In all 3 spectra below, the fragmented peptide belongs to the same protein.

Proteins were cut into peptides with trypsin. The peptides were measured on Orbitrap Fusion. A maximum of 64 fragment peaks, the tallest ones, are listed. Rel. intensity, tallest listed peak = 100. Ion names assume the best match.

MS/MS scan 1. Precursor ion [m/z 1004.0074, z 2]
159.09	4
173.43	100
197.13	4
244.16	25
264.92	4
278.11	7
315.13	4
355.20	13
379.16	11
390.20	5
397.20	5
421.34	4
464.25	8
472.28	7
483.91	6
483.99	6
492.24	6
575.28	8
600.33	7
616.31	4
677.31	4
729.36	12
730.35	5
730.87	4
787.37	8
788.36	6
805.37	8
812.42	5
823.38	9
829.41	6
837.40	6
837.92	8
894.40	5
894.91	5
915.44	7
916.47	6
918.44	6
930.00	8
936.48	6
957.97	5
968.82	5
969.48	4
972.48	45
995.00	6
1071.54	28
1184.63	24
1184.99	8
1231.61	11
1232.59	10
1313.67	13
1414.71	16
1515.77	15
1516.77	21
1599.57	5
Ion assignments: 244.16 is y2 +PK | 472.28 is y4 +VE | 600.33 is y5 +Q | 972.48 is y8 +GWE | 1071.54 is y9 +V | 1184.63 is y10 +I | 1313.67 is y11 +E | 1414.71 is y12 +T | 1515.77 is y13 +T | 379.16 is b4 | 492.24 is b5 +L | 823.38 is b8 +TTE | 936.48 is b9 +I | 355.20 is y3-H2O | 575.28 is b6-H2O | 805.37 is b8-H2O | 464.25 is a5 | 995.00 is precursor-H2O²⁺ | 278.11 is internal GYG | 159.09 is imm. W | 1516.77 is y13 isotope
Likeliest peptide: TGYGLTTEIVGWEQVEPK
Confidence in the match: 99%

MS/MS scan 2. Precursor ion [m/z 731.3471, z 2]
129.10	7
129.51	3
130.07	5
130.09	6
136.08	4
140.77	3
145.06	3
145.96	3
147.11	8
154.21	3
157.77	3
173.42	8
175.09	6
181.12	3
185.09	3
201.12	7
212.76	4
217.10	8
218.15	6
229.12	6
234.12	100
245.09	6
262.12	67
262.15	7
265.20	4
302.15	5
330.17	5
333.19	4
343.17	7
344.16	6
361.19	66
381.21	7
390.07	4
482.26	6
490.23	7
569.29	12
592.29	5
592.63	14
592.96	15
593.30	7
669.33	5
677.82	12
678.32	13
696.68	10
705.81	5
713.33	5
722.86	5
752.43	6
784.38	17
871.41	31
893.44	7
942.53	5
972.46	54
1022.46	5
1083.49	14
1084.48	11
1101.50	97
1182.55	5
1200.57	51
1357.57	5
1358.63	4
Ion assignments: 147.11 is y1 +K | 218.15 is y2 +A | 381.21 is y3 +Y | 482.26 is y4 +T | 569.29 is y5 +S | 784.38 is y7 +SQ | 871.41 is y8 +S | 972.46 is y9 +T | 1101.50 is y10 +E | 1200.57 is y11 +V | 262.12 is b2 +NF | 361.19 is b3 +V | 490.23 is b4 +E | 129.10 is y1-H2O | 130.09 is y1-NH3 | 201.12 is y2-NH3 | 1083.49 is y10-H2O | 1084.48 is y10-NH3 | 1182.55 is y11-H2O | 245.09 is b2-NH3 | 343.17 is b3-H2O | 344.16 is b3-NH3 | 234.12 is a2 | 333.19 is a3 | 229.12 is internal VE | 330.17 is internal VET | 136.08 is imm. Y
Likeliest peptide: NFVETSSQSTYAK
Confidence in the match: 99%

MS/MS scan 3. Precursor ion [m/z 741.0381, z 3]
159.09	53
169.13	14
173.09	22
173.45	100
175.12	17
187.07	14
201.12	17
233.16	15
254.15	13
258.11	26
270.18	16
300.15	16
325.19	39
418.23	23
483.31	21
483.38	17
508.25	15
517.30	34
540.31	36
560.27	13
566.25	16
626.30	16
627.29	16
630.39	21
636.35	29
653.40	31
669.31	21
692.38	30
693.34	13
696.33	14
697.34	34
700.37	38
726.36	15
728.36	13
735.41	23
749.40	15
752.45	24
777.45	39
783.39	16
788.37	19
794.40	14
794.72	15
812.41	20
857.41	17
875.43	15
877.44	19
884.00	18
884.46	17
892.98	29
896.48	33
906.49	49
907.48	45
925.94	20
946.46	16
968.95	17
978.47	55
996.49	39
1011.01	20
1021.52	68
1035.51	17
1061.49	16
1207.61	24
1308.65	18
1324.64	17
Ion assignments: 418.23 is y4 | 517.30 is y5 +V | 630.39 is y6 +L | 777.45 is y7 +F | 906.49 is y8 +E | 1021.52 is y9 +D | 1207.61 is y10 +W | 1308.65 is y11 +T | 875.43 is y15²⁺ | 1011.01 is y18²⁺ +GIT | 258.11 is b3 +EAG | 812.41 is b8 | 697.34 is b7-H2O | 794.40 is b8-H2O | 996.49 is b10-H2O | 173.09 is a2 | 300.15 is internal PTT | 159.09 is imm. W
Likeliest peptide: EAGITKDPTTWDEFLVAAEK
Confidence in the match: 99%

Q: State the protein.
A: Extracellular solute-binding protein (ABID13_001870, A0AA41FLL7, Enterocloster citroniae).

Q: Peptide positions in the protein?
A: TGYGLTTEIVGWEQVEPK (82-99), EAGITKDPTTWDEFLVAAEK (182-201), NFVETSSQSTYAK (351-363).

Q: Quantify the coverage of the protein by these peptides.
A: The peptides include 51 of the 446 residues of the protein (11%).